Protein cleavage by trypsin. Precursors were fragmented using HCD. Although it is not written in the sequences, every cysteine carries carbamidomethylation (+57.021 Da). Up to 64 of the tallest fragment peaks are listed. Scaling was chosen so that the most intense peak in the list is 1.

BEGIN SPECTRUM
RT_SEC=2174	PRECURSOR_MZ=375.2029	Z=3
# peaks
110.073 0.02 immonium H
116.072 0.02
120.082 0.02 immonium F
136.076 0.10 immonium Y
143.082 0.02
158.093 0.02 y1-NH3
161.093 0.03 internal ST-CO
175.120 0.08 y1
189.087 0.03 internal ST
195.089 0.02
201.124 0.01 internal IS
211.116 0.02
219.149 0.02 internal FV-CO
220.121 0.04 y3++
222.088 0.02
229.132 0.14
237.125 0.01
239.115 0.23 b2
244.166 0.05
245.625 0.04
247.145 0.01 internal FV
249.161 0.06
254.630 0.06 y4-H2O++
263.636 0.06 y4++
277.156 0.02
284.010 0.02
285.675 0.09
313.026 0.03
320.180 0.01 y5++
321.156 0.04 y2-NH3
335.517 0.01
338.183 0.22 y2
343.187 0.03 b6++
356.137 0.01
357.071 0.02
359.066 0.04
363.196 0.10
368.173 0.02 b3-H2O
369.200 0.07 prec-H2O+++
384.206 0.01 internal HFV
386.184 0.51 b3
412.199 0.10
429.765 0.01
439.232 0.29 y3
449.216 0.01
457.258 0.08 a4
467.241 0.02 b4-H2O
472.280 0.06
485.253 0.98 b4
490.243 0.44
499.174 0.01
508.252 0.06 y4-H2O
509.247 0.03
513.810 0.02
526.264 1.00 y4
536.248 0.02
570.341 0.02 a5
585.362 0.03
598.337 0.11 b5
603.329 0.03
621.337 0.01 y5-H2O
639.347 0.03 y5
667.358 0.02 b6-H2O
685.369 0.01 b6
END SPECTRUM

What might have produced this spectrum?
THFVISTYR
Certainty: near certain

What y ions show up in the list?
y1, y2, y3, y4 and y5.

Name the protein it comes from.
Uncharacterized protein C5orf34 (C5orf34, Q96MH7), residues 57 to 65.

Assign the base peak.
Assignment for m/z 526.264: y4, i.e. the last 4 residues (STYR), charge 1+.

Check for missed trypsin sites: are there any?
No, none.